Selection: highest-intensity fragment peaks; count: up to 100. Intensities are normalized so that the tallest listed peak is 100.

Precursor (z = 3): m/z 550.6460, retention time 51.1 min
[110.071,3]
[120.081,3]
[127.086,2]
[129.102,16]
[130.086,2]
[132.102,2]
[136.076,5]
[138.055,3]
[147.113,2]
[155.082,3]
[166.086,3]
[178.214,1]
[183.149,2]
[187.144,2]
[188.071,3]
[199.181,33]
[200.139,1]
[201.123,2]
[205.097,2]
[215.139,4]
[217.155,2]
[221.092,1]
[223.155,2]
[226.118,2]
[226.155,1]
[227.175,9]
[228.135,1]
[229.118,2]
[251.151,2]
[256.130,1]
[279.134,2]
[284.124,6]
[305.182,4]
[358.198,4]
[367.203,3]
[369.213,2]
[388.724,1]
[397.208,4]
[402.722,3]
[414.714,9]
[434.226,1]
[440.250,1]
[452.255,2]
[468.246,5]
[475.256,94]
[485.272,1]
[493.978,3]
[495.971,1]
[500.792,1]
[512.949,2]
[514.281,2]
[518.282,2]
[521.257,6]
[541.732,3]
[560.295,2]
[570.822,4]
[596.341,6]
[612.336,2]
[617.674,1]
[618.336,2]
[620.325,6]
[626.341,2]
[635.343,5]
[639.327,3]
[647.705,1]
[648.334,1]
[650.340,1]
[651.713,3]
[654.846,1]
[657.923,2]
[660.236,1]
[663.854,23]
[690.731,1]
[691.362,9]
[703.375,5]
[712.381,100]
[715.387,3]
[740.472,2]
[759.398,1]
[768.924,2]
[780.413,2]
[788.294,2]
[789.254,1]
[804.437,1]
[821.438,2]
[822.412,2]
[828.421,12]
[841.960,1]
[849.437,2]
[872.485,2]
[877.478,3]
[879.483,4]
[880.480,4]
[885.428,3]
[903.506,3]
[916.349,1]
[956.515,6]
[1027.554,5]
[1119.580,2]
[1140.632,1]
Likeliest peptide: LLPGELAKHAVSEGTK
Reliability: almost certain, 99%
Formula: C73H124N20O23
Calculated mass: 1648.9148 Da
Precursor mass error: +0.8 ppm
Share of listed intensity explained: 74%
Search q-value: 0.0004
Neutral mass: 1648.916 Da
Matched peaks:
110.071	imm. H
127.086	internal PG-CO
129.102	y1-H2O
130.086	y1-NH3
147.113	y1
155.082	internal PG
199.181	a2
200.139	internal AK
227.175	b2
284.124	internal PGE
305.182	y3
397.208	internal LPGE
414.714	y8²⁺
434.226	y4
468.246	internal PGELA
475.256	y14³⁺
512.949	y15³⁺
514.281	y10²⁺
521.257	y5
570.822	y11²⁺
596.341	internal PGELAK
620.325	y6
626.341	y12-H2O²⁺
635.343	y12²⁺
654.846	y13-H2O²⁺
663.854	y13²⁺
691.362	y7
703.375	y14-H2O²⁺
712.381	y14²⁺
768.924	y15²⁺
828.421	y8
956.515	y9
1027.554	y10
1140.632	y11

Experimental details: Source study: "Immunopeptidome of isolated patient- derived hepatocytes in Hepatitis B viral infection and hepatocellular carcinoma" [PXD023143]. The biological material was derived from Homo sapiens. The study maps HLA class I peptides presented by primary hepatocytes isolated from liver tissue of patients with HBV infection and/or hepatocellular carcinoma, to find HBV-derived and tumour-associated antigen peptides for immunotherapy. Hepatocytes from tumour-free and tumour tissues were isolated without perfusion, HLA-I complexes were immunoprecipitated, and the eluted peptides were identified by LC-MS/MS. The sample: extract: HLA-I bound peptides (immunoprecipitation). Digestion enzyme: none used. Mass spectrometer Orbitrap Fusion Lumos, fragmentation HCD.